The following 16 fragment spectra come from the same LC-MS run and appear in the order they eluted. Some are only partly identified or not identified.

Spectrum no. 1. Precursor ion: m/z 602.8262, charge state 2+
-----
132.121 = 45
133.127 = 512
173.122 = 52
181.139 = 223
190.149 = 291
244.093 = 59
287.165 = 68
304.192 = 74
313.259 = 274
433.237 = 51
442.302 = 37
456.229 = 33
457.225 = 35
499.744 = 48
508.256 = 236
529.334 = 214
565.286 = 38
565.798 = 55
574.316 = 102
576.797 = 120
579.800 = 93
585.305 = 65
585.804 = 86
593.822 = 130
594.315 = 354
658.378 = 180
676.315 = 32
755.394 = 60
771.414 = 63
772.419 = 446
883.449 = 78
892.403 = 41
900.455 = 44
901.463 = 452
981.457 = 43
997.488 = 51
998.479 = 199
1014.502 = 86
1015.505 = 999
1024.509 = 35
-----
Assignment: GK(+4)NENESEK(+4)R(+6)
Match probability: 99%
Runners-up: none close
Precursor error: -1.0 ppm
Peak annotations:
- b2-NH3, 173.122
- y1, 181.139
- b2, 190.149
- int(NE), 244.093
- b3-NH3, 287.165
- b3, 304.192
- y2, 313.259
- b4, 433.237
- y3, 442.302
- y8-NH3++, 499.744
- y8++, 508.256
- y4, 529.334
- y9-NH3++, 565.798
- y9++, 574.316
- precursor-H2O++, 593.822
- precursor-NH3++, 594.315
- y5, 658.378
- b6, 676.315
- y6-NH3, 755.394
- y6, 772.419
- y7-H2O, 883.449
- y7, 901.463
- y8-H2O, 997.488
- y8-NH3, 998.479
- y8, 1015.505
- b9, 1024.509

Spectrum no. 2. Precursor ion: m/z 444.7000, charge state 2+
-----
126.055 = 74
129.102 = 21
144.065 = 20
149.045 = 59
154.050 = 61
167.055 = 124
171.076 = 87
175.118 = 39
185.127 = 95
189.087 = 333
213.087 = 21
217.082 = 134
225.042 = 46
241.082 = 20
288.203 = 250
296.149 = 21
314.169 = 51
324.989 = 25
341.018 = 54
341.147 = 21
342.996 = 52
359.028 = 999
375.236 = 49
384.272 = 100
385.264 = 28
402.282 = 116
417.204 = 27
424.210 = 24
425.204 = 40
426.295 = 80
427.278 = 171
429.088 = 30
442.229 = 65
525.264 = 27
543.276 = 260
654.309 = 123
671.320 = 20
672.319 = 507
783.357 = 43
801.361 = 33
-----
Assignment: SEETQER(+10)
Match probability: 99%
Runners-up: none close
Precursor error: -0.6 ppm
Peak annotations:
- y1, 185.127
- a2, 189.087
- b2, 217.082
- y2, 314.169
- y3-NH3, 425.204
- y3, 442.229
- y4-H2O, 525.264
- y4, 543.276
- y5-H2O, 654.309
- y5, 672.319
- y6-H2O, 783.357
- y6, 801.361

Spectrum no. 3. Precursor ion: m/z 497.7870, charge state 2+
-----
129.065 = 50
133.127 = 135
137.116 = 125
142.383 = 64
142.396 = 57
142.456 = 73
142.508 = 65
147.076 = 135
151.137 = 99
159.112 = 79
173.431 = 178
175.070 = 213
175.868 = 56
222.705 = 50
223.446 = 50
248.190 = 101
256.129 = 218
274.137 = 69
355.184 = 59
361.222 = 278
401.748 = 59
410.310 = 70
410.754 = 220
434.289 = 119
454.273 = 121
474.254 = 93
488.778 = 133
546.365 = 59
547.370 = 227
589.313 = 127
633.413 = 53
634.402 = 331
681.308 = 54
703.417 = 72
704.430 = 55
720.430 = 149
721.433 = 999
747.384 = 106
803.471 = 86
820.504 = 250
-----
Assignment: SSVSSHR(+6)PK(+4)
Match probability: 99%
Runners-up: none close
Precursor error: -0.6 ppm
Peak annotations:
- y1-H2O, 133.127
- a2, 147.076
- y1, 151.137
- b2, 175.070
- y2, 248.190
- b3-H2O, 256.129
- b3, 274.137
- y6++, 361.222
- y7-H2O++, 401.748
- y3, 410.310
- y7++, 410.754
- y8++, 454.273
- int(SSHR(+6)), 474.254
- precursor-H2O++, 488.778
- y4, 547.370
- y5, 634.402
- y6-H2O, 703.417
- y6, 721.433
- b7, 747.384
- y7-NH3, 803.471
- y7, 820.504

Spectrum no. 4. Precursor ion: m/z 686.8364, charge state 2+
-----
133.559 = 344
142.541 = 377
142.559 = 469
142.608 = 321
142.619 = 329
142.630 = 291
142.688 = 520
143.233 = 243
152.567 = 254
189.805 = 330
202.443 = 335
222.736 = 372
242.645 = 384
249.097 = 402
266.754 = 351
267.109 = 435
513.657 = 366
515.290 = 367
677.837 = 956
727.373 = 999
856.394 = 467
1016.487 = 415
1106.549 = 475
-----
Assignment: EHNK(+8)EPDSSVSK(+8)
Match probability: 50%
Runners-up: something unlisted (50%)
Peak annotations:
- b2-H2O, 249.097
- b2, 267.109
- y5, 515.290
- precursor-H2O++, 677.837
- y7, 727.373
- y10, 1106.549

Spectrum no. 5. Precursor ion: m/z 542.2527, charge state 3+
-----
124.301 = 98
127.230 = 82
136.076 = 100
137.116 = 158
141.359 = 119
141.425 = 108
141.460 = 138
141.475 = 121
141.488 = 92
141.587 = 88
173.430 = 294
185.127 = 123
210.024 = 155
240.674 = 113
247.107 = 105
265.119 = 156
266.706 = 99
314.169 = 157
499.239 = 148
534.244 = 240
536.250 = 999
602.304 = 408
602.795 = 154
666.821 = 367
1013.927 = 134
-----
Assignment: EYEK(+8)EAER(+10)EEER(+10)
Match probability: 90%
Runners-up: none close
Precursor error: -0.5 ppm
Peak annotations:
- imm Y, 136.076
- y1, 185.127
- a2, 265.119
- y2, 314.169
- y11+++, 499.239
- y8++, 534.244
- precursor-H2O+++, 536.250
- y9++, 602.304
- y10++, 666.821

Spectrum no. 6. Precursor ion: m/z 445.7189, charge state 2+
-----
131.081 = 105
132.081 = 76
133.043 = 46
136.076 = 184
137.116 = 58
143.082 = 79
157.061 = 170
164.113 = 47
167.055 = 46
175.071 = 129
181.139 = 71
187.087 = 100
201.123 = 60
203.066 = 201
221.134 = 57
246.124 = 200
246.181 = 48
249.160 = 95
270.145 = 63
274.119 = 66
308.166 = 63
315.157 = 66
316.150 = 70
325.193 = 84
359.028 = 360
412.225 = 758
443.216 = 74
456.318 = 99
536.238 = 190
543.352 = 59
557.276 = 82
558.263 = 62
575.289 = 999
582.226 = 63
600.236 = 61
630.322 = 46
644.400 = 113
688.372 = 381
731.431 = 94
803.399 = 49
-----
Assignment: SDLYSSGR(+6)
Match probability: 99%
Runners-up: none close
Precursor error: -0.5 ppm
Peak annotations:
- imm Y, 136.076
- y1-NH3, 164.113
- a2, 175.071
- y1, 181.139
- b2, 203.066
- y2-NH3, 221.134
- y3-NH3, 308.166
- b3, 316.150
- y3, 325.193
- y4, 412.225
- y5-H2O, 557.276
- y5-NH3, 558.263
- y5, 575.289
- y6, 688.372
- y7, 803.399

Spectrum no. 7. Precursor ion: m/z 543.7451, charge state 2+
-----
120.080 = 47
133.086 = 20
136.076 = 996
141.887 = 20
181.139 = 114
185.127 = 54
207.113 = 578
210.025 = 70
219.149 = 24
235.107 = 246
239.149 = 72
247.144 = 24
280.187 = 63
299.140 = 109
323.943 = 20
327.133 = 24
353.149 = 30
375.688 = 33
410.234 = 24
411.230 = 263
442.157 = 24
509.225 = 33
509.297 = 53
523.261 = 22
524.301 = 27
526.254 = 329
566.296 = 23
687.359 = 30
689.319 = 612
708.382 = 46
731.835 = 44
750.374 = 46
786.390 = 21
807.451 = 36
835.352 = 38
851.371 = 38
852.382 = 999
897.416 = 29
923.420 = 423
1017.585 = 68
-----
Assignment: YAYYDTER(+6)
Match probability: 99%
Runners-up: none close
Precursor error: -0.4 ppm
Peak annotations:
- imm Y, 136.076
- y1, 181.139
- a2, 207.113
- b2, 235.107
- int(YY-CO), 299.140
- int(YY), 327.133
- y3, 411.230
- y4-NH3, 509.225
- y4, 526.254
- y5, 689.319
- y6-NH3, 835.352
- y6, 852.382
- y7, 923.420

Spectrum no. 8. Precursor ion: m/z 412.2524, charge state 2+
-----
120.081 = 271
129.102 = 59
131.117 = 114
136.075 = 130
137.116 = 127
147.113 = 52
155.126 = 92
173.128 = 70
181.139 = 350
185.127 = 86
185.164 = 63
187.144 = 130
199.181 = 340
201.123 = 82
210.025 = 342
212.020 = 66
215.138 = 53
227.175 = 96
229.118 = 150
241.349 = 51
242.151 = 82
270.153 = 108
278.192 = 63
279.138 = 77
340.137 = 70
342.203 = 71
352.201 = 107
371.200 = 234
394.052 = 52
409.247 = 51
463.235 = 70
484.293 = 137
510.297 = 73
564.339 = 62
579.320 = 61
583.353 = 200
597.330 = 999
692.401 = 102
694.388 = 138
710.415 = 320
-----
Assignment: ILSTIDR(+6)
Match probability: 99%
Runners-up: none close
Precursor error: -0.5 ppm
Peak annotations:
- int(LS-CO), 173.128
- y1, 181.139
- int(TI-CO), 187.144
- a2, 199.181
- int(LS), 201.123
- int(TI), 215.138
- b2, 227.175
- int(ID), 229.118
- y2-NH3, 279.138
- y3, 409.247
- y4, 510.297
- y5-H2O, 579.320
- y5, 597.330
- y6-H2O, 692.401
- y6, 710.415

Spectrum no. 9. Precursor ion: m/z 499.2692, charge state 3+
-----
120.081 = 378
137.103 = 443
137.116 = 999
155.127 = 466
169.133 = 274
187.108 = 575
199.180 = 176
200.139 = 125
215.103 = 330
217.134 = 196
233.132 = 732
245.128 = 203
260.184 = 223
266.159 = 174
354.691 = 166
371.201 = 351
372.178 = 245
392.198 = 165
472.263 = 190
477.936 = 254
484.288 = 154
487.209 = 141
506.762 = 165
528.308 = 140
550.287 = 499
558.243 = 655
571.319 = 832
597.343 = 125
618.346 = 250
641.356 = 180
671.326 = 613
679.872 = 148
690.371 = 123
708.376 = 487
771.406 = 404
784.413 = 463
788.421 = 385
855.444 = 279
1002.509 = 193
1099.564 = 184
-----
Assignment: M(ox)IK(+8)PFFHSLSEK(+8)
Match probability: 99%
Runners-up: none close
Precursor error: -1.2 ppm
Peak annotations:
- imm F, 120.081
- y1-H2O, 137.116
- y1, 155.127
- int(PF-CO), 217.134
- a2, 233.132
- int(PF), 245.128
- y2-H2O, 266.159
- y6++, 354.691
- y3, 371.201
- int(PFF), 392.198
- precursor-CH4SO+++, 477.936
- y4, 484.288
- b8++, 506.762
- int(K(+8)PFF), 528.308
- y9++, 550.287
- y5, 571.319
- y10++, 618.346
- b5, 641.356
- y6-H2O, 690.371
- y6, 708.376
- b6-NH3, 771.406
- b6, 788.421
- y7, 855.444
- y8, 1002.509
- y9, 1099.564

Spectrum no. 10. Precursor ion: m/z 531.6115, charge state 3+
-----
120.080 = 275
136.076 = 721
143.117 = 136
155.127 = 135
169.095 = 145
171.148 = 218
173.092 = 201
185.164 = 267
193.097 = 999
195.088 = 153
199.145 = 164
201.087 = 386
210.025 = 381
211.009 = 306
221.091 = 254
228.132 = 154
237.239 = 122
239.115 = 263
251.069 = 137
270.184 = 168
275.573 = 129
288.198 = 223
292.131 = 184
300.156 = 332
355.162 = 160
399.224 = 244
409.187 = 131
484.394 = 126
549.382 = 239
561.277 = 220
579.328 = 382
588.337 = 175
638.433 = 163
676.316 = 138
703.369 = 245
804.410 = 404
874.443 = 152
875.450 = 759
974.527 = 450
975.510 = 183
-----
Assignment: GYAEVVVASENSVHK(+4)
Match probability: 99%
Runners-up: none close
Precursor error: -1.1 ppm
Peak annotations:
- imm Y, 136.076
- a2, 193.097
- b2, 221.091
- y2-H2O, 270.184
- y2, 288.198
- b3, 292.131
- int(AEV), 300.156
- int(AEVV), 399.224
- y5, 588.337
- y7, 804.410
- y8, 875.450
- y9, 974.527

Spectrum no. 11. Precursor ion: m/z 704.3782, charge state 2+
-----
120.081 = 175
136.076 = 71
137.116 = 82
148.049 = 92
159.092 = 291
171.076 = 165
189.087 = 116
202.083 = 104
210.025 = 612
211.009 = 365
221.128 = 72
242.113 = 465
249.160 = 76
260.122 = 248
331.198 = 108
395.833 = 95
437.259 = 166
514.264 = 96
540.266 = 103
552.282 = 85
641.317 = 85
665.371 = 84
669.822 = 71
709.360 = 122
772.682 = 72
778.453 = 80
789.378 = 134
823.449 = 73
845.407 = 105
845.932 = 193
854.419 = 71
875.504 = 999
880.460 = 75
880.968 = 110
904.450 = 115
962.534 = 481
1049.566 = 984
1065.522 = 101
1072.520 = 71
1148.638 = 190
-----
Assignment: TSAVSSPLLDQQR(+6)
Match probability: 99%
Runners-up: none close
Precursor error: -3.0 ppm
Peak annotations:
- b2-H2O, 171.076
- b2, 189.087
- b3-H2O, 242.113
- b3, 260.122
- y3, 437.259
- y4, 552.282
- y5, 665.371
- y6, 778.453
- y7, 875.504
- y8, 962.534
- y9, 1049.566
- y10, 1148.638

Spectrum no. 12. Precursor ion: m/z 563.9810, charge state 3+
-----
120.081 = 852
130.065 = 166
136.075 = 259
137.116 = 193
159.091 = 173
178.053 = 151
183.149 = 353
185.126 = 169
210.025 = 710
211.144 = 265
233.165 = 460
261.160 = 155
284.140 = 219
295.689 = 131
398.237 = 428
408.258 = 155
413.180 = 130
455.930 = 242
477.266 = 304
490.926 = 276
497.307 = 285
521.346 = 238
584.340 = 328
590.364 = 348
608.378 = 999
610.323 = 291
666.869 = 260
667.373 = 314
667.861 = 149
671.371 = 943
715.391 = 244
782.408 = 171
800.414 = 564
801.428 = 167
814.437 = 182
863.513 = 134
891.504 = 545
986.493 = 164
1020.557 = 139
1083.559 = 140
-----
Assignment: LFPLIQTM(ox)HSNLAGK(+4)
Match probability: 25%
Runners-up: something unlisted (75%)
Peak annotations:
- imm F, 120.081
- a2, 233.165
- b2, 261.160
- y13+++, 477.266
- y11++, 610.323
- y12++, 666.869
- y12++ M+1, 667.373
- y13++, 715.391

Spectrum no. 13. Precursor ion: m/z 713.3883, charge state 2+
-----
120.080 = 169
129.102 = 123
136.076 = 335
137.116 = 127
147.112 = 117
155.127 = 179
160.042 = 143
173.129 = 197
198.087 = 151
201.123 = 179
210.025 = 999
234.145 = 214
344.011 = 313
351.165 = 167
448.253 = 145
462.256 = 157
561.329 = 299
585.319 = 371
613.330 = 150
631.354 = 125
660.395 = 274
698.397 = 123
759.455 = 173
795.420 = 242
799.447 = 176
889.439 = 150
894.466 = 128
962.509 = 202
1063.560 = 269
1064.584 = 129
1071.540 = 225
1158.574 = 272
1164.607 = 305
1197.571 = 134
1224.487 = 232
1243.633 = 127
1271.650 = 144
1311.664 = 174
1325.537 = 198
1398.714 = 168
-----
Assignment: TR(+10)LGLEDFESLK(+8)
Match probability: 60%
Runners-up: something unlisted (40%)
Peak annotations:
- imm F, 120.080
- y1-H2O, 137.116
- y1, 155.127
- y5, 631.354
- b7, 795.420
- b9, 1071.540
- b10, 1158.574
- b11, 1271.650

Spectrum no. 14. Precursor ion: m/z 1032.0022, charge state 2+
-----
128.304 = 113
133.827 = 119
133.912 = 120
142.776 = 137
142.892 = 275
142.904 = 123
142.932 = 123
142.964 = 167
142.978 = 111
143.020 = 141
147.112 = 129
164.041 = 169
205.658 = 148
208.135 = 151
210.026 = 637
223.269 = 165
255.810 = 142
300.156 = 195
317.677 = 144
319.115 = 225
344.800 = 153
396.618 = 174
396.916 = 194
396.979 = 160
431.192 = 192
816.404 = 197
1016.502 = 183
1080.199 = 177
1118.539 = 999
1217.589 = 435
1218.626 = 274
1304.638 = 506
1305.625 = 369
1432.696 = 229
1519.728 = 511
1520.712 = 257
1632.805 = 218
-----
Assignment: LEGMLSQSVSSQYNMAGVR(+6)
Match probability: 90%
Runners-up: none close
Precursor error: -1.0 ppm
Peak annotations:
- b3, 300.156
- b4, 431.192
- y7, 816.404
- y10, 1118.539
- y11, 1217.589
- y12, 1304.638
- y13, 1432.696
- y14, 1519.728
- y15, 1632.805

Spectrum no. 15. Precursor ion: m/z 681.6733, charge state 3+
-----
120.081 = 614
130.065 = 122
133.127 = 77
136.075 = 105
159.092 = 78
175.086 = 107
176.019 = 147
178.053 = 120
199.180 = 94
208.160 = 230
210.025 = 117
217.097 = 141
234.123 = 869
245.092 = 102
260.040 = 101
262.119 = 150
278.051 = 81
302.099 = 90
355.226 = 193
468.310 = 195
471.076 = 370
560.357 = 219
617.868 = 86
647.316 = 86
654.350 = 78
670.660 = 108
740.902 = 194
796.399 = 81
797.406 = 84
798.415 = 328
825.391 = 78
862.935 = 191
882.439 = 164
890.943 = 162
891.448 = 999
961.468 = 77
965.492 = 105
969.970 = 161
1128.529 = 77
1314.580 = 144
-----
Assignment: NFGEDMDDER(+6)LK(+4)DLFGK(+4)
Match probability: 99%
Runners-up: none close
Precursor error: +0.9 ppm
Peak annotations:
- imm F, 120.081
- y1-H2O, 133.127
- y2, 208.160
- a2, 234.123
- b2-NH3, 245.092
- b2, 262.119
- int(GED), 302.099
- y3, 355.226
- y4, 468.310
- y9++, 560.357
- y10++, 617.868
- y12++, 740.902
- y13++, 798.415
- y14++, 862.935
- y15-H2O++, 882.439
- y15++, 891.448

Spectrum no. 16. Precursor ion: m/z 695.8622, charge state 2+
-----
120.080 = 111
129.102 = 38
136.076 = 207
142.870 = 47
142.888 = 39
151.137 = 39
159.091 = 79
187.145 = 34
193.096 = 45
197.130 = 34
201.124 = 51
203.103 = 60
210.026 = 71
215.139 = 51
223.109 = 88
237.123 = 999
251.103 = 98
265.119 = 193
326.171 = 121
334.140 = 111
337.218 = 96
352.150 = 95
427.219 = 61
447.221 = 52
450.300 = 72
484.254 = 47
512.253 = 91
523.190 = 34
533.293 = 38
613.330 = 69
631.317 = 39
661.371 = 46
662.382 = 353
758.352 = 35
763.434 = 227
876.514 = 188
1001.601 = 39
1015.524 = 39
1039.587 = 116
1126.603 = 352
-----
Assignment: TYSYLTPDLWK(+4)
Match probability: 99%
Runners-up: none close
Precursor error: -1.4 ppm
Peak annotations:
- imm Y, 136.076
- y1, 151.137
- imm W, 159.091
- int(LT-CO), 187.145
- int(LT-H2O), 197.130
- int(LT), 215.139
- int(YS-CO), 223.109
- a2, 237.123
- int(YS), 251.103
- b2, 265.119
- int(PDL), 326.171
- b3-H2O, 334.140
- y2, 337.218
- b3, 352.150
- int(LTPD), 427.219
- y3, 450.300
- int(PDLW), 512.253
- y5, 662.382
- y6, 763.434
- y7, 876.514
- y8, 1039.587
- y9, 1126.603

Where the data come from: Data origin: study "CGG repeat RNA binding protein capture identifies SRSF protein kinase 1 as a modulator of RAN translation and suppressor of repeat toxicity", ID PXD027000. Organism of origin: Homo sapiens. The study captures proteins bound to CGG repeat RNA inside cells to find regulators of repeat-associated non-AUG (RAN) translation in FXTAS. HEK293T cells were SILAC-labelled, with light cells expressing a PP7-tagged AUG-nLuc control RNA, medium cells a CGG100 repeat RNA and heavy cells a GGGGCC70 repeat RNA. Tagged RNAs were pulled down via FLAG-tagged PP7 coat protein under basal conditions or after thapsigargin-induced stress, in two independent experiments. The sample: strain: HEK293T; material: cells; extract: FLAG pull-down of PP7-tagged RNA. The digesting enzyme was trypsin. The instrument in this experiment was Orbitrap Fusion; ions were fragmented by HCD.